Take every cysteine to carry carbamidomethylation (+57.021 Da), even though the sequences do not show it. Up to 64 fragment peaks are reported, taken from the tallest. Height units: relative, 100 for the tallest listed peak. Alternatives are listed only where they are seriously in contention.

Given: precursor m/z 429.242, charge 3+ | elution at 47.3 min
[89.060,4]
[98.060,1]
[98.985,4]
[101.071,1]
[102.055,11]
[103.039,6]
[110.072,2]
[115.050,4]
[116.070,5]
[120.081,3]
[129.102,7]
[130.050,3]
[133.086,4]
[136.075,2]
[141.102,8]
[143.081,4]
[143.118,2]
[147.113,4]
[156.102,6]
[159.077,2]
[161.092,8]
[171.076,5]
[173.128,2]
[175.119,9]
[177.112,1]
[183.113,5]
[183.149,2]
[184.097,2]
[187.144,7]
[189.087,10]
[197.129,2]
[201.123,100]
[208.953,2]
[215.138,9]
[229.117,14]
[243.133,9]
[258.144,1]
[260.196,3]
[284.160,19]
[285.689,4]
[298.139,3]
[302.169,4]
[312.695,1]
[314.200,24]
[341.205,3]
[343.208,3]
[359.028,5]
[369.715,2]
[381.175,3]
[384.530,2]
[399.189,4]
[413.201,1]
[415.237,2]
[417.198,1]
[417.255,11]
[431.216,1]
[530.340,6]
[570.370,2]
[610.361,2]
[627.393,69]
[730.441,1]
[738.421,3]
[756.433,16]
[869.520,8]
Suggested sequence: DISTLEPLK[+114.0429]R - 99%
Molecular formula: C55H96N16O19
Calculated mass: 1284.7038 Da
Bonds covered: 7 of 9
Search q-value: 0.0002
Interpreted peaks:
175.119 → y1
417.255 → y2
530.340 → y3
627.393 → y4
314.200 → y4^2
756.433 → y5
869.520 → y6
229.117 → b2
417.198 → b4
610.361 → y4-NH3
738.421 → y5-H2O
369.715 → y5-H2O^2
298.139 → b3-H2O
399.189 → b4-H2O
201.123 → a2
161.092 → internal ST-CO
171.076 → internal ST-H2O
187.144 → internal TL-CO
189.087 → internal ST
197.129 → internal TL-H2O
215.138 → internal TL
243.133 → internal LE
284.160 → internal IST-H2O
302.169 → internal IST
431.216 → internal STLE
102.055 → immonium E

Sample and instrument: The sample was taken from Mus musculus. Sample conditions: material: macrophages; treatment: lipopolysaccharide; extract: K-ε-GG ubiquitin remnant peptide enrichment. Proteolysis was carried out with trypsin. How were the spectra acquired? On Q Exactive, using HCD.